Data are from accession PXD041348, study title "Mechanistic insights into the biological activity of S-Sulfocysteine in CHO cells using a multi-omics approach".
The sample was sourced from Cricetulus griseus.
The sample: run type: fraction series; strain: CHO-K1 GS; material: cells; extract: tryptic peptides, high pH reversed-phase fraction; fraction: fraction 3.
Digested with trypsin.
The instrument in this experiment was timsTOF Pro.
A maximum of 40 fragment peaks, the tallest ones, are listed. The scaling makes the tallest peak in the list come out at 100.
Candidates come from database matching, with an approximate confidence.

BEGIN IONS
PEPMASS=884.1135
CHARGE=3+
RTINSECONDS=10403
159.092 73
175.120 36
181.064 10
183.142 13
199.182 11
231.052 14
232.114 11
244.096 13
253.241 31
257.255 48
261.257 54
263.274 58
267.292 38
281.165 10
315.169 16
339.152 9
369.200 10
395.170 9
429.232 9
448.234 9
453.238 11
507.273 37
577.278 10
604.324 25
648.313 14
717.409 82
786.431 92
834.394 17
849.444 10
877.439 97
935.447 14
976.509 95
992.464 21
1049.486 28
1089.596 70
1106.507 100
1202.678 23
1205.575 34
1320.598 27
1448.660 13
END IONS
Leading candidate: (tmtpro)-SDPLC(cam)VLLQDVGGGTWAELC(cam)R (confident)
Formula: C108[13C]7H185N29[15N]2O36S2; Monoisotopic mass: 2649.3215 Da; Precursor error: -1.1 ppm; Cleavages seen: 18 of 20; From protein: Copine-1 (LOC100756430, A0A9J7H1G1); Taxon: Cricetulus griseus; Precursor neutral mass: 2649.319 Da
Explained peaks: 175.120 [y1 +R], 448.234 [y3 +LC(cam)], 577.278 [y4 +E], 648.313 [y5 +A], 834.394 [y6 +W], 935.447 [y7 +T], 992.464 [y8 +G], 1049.486 [y9 +G], 1106.507 [y10 +G], 1205.575 [y11 +V], 1320.598 [y12 +D], 1448.660 [y13 +Q], 507.273 [b2 +(tmtpro)-SD], 604.324 [b3 +P], 717.409 [b4 +L], 877.439 [b5 +C(cam)], 976.509 [b6 +V], 1089.596 [b7 +L], 1202.678 [b8 +L], 849.444 [a5], 159.092 [imm(W)]